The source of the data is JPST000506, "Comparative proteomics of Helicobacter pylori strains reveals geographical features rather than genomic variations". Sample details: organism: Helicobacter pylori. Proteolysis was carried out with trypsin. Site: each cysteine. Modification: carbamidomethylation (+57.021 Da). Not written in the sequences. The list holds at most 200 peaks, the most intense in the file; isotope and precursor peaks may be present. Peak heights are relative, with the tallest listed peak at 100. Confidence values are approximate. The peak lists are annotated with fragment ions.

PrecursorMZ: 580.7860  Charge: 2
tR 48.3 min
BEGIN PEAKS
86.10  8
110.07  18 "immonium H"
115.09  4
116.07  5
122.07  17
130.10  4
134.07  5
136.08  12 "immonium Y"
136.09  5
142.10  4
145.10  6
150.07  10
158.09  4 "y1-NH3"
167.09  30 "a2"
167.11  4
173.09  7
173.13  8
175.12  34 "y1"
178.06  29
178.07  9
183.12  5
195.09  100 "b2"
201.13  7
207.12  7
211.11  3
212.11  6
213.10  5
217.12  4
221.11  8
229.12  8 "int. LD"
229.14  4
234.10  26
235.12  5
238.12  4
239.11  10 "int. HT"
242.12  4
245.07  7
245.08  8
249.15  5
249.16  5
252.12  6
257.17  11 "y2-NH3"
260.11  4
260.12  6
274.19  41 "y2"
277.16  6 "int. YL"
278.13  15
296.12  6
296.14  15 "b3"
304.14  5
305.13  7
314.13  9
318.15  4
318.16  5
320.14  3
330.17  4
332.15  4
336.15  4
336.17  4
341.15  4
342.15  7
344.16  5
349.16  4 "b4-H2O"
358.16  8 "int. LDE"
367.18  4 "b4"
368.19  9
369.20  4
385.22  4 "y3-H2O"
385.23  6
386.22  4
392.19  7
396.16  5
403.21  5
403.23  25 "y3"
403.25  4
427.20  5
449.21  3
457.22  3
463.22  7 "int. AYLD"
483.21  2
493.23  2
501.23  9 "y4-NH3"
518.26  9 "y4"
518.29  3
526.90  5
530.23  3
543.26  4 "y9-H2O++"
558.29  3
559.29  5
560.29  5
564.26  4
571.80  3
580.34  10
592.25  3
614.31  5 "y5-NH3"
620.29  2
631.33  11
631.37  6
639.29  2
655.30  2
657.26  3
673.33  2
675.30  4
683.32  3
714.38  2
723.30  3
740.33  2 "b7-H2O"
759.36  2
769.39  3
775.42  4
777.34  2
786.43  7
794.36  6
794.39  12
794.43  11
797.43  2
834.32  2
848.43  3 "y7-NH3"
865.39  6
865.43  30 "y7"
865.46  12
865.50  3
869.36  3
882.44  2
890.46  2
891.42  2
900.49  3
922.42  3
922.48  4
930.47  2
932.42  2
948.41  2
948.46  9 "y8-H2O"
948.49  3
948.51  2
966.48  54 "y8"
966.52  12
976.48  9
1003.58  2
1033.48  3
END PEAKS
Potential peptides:
1) GHTAYLDEVR (99%)
Precursor mass error: -4.1 ppm
Backbone bonds with an ion: 7 of 9
Measured neutral mass: 1159.557 Da
Residues whose order the peaks leave open: G1-H2, Y5-L6